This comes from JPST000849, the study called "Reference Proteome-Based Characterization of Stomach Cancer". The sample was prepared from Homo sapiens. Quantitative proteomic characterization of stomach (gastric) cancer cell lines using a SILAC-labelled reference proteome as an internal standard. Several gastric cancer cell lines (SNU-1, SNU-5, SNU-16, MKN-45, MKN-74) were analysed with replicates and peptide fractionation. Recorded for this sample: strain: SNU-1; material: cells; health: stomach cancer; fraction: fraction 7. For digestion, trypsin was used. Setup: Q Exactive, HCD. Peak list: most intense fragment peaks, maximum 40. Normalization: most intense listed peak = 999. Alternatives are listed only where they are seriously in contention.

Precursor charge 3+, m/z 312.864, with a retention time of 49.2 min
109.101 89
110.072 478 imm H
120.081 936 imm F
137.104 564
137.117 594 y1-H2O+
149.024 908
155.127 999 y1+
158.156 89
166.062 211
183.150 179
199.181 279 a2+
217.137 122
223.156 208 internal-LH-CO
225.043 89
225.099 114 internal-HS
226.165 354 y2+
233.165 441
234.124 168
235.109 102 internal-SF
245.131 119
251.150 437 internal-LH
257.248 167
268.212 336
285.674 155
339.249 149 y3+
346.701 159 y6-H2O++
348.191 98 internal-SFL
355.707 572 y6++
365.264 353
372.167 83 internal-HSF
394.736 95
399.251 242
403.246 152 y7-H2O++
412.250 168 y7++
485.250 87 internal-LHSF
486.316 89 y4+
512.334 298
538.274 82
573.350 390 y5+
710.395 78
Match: LLHSFLAK[Label:13C(6)15N(2)]
Confidence: very strong
Modified residues: a heavy SILAC label on K8
Calculated monoisotopic mass: 935.5684 Da
Matched intensity: 57%
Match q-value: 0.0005